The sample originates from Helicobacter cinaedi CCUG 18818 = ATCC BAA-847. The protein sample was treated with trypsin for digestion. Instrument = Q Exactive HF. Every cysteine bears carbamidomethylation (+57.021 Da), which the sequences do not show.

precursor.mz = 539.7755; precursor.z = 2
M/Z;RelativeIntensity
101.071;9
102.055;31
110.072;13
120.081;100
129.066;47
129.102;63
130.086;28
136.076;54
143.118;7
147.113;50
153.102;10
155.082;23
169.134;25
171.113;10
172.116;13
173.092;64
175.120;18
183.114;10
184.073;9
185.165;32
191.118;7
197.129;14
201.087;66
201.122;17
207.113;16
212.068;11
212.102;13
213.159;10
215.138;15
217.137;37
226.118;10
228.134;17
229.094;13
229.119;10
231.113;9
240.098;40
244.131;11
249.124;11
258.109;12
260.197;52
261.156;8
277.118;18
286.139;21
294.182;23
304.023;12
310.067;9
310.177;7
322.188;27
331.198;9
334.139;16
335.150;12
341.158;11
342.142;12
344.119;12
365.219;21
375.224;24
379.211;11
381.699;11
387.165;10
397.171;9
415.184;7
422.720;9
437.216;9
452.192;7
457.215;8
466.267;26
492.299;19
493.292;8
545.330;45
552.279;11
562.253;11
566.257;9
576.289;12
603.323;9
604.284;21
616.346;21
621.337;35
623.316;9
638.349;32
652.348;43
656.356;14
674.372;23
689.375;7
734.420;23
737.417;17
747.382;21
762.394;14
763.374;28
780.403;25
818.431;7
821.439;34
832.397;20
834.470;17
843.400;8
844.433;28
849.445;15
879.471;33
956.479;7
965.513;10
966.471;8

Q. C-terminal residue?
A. Lysine, K.

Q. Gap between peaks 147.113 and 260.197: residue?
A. The distance between the peaks is 113.084, which fits the residue mass of leucine or isoleucine (L/I), 113.084.

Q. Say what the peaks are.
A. 101.07 [imm Q]; 102.06 [a1]; 120.08 [imm F]; 129.10 [y1-H2O]; 130.09 [y1-NH3]; 147.11 [y1]; 240.10 [b2-H2O]; 258.11 [b2]; 260.20 [y2]; 286.14 [internal-GID]; 334.14 [internal-FEG]; 375.22 [y3]; 387.17 [b3-H2O]; 415.18 [internal-EGID]; 545.33 [y5]; 656.36 [y6-H2O]; 674.37 [y6]; 821.44 [y7]

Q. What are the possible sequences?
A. EQFEGIDLK (confident, 99%)

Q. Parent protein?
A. Peptidyl-prolyl cis-trans isomerase (slyD, A0AAI8MMQ7), residues 82 to 90.

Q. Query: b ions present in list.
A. b2.

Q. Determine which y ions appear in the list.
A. y1, y2, y3, y5, y6 and y7.

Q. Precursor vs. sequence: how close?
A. Compared with the calculated m/z (539.7744), the error amounts to +2.0 ppm.